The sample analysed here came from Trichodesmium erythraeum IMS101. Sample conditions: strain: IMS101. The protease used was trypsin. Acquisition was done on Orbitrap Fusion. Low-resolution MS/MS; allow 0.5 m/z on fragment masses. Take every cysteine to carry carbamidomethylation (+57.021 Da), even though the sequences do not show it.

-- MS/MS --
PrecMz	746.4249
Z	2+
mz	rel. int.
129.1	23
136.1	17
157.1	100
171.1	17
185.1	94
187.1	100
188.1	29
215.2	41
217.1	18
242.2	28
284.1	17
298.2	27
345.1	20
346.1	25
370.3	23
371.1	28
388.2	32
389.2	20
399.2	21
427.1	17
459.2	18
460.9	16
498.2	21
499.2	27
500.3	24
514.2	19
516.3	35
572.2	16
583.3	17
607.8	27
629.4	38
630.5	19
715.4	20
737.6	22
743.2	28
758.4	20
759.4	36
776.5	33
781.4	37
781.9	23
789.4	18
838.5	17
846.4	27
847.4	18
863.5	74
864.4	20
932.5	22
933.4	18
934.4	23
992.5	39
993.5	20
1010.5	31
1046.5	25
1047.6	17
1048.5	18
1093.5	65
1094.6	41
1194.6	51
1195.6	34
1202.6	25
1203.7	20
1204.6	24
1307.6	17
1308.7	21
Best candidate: AILTTESFLQQIK (0.99)
Modified residues: none
Molecular formula: C68H114N16O21
Monoisotopic mass: 1490.8344 Da
Precursor mass error: +0.5 ppm
Cleavages seen: 8 of 12
Protein: AMP-dependent synthetase and ligase (Tery_3181, Q10ZL8)
Organism: Trichodesmium erythraeum
Ion assignments: [(388.2, "y3+"), (516.3, "y4+"), (776.5, "y6+"), (863.5, "y7+"), (992.5, "y8+"), (1093.5, "y9+"), (1194.6, "y10+"), (1307.6, "y11+"), (185.1, "b2+"), (298.2, "b3+"), (399.2, "b4+"), (500.3, "b5+"), (129.1, "y1-H2O+"), (242.2, "y2-H2O+"), (370.3, "y3-H2O+"), (498.2, "y4-H2O+"), (499.2, "y4-NH3+"), (758.4, "y6-H2O+"), (157.1, "a2+"), (371.1, "y3-NH3+ or a4+"), (629.4, "y5+ or b6+"), (737.6, "precursor-H2O++"), (864.4, "y7+ 13C"), (993.5, "y8+ 13C"), (1094.6, "y9+ 13C"), (1195.6, "y10+ 13C")]